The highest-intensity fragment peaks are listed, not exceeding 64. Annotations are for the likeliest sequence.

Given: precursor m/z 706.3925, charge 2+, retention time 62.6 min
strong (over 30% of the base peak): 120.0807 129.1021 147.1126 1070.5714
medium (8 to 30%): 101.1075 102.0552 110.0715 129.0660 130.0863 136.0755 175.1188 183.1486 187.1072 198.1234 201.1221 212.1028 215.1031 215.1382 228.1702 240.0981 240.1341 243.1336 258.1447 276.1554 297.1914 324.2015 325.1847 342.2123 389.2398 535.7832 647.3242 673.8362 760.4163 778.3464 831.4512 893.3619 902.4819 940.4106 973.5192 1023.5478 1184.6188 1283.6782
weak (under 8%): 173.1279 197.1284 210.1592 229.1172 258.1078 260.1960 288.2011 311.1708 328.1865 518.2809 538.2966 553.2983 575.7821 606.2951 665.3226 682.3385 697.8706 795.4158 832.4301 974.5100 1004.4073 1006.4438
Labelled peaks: 147.1126 = y1; 276.1554 = y2; 389.2398 = y3; 518.2809 = y4; 647.3242 = y5; 831.4512 = y7; 902.4819 = y8; 973.5192 = y9; 1070.5714 = y10; 535.7832 = y10(2+); 1184.6188 = y11; 1283.6782 = y12; 228.1702 = b2; 342.2123 = b3; 1023.5478 = b10; 129.1021 = y1-H2O; 130.0863 = y1-NH3; 258.1447 = y2-H2O; 210.1592 = b2-H2O; 324.2015 = b3-H2O; 325.1847 = b3-NH3; 101.1075 = a1; 212.1028 = internal NP; 215.1382 = internal LE-CO; 240.1341 = internal PAA; 243.1336 = internal LE; 311.1708 = internal VNP; 553.2983 = internal PAAALE; 102.0552 = imm E
Peptide matches:
* KVNPAAALEELEK - high, 99%
Calculated mass: 1410.7718 Da
Error: -1.0 ppm
Matched intensity: 61%
Bond coverage: 11 of 12
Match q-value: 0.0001
Source protein: U3 small nucleolar RNA-associated protein 14 homolog A (UTP14A, Q9BVJ6)
Position in protein: 273-285
Order not shown by the fragments: A7-L8

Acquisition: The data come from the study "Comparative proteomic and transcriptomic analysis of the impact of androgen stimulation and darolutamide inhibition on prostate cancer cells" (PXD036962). Sample species: Homo sapiens. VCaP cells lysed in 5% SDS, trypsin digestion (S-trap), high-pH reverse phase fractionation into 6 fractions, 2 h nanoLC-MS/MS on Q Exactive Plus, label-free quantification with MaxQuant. Sample conditions: strain: VCaP; material: prostate cancer cell line. Proteins were cut into peptides with trypsin. Instrument = Q Exactive Plus; fragmentation = HCD.